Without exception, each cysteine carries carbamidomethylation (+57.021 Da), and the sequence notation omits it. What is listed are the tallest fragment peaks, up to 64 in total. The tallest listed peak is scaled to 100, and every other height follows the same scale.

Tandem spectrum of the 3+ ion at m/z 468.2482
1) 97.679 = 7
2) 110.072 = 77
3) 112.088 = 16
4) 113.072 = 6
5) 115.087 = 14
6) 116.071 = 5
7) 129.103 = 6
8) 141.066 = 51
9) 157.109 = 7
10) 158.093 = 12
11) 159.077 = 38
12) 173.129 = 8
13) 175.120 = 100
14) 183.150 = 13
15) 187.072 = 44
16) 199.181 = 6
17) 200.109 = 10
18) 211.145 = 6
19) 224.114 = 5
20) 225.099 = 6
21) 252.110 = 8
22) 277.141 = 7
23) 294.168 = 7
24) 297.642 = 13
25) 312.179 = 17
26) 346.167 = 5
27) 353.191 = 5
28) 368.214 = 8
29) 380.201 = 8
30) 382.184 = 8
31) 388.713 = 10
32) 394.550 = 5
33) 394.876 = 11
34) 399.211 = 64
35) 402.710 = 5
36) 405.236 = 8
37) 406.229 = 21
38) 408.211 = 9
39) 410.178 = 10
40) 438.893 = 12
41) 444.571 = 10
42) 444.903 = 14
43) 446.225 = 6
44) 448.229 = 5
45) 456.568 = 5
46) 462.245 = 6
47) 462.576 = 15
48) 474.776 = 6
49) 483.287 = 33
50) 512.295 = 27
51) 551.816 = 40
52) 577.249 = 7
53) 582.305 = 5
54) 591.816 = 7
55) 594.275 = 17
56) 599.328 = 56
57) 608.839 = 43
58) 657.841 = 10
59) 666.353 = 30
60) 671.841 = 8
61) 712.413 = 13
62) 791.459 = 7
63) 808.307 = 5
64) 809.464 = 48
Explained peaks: imm. H = 110.072, imm. R-17 = 112.088, y1-18 = 157.109, y1-17 = 158.093, a2 = 159.077, y1 = 175.120, int(PL-28) = 183.150, b2 = 187.072, y3^2 = 200.109, int(PL) = 211.145, int(NH-28) = 224.114, int(SH) = 225.099, int(NH) = 252.110, y2-18 = 294.168, b5^2 = 297.642, y2 = 312.179, b6^2 = 346.167, y9^3 = 368.214, y3-17 = 382.184, y3 = 399.211, b7^2 = 402.710, y7^2 = 405.236, y10^3 = 406.229, int(NHR) = 408.211, y11^3 = 444.571, y11^3 13C = 444.903, b8^2 = 446.225, precursor-18^3 = 462.245, precursor-17^3 = 462.576, y8-17^2 = 474.776, y8^2 = 483.287, y4 = 512.295, y9^2 = 551.816, b5-17 = 577.249, y5-17 = 582.305, b5 = 594.275, y5 = 599.328, y10^2 = 608.839, y11-17^2 = 657.841, y11^2 = 666.353, y6 = 712.413, y7-18 = 791.459, y7 = 809.464
Proposed peptide: ADNHRPLSISHR
Match probability: 99%
Chemical formula: C58H95N23O18; Theoretical neutral mass: 1401.7225 Da; Share of listed intensity explained: 82%; Backbone bonds with an ion: 11 of 11; Stretches of unproven order: none

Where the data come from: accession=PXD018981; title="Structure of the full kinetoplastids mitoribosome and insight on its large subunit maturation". The study covers Leishmania tarentolae and Trypanosoma cruzi cruzi. Proteolysis was carried out with trypsin. Fragmentation by HCD; spectra measured on Q Exactive.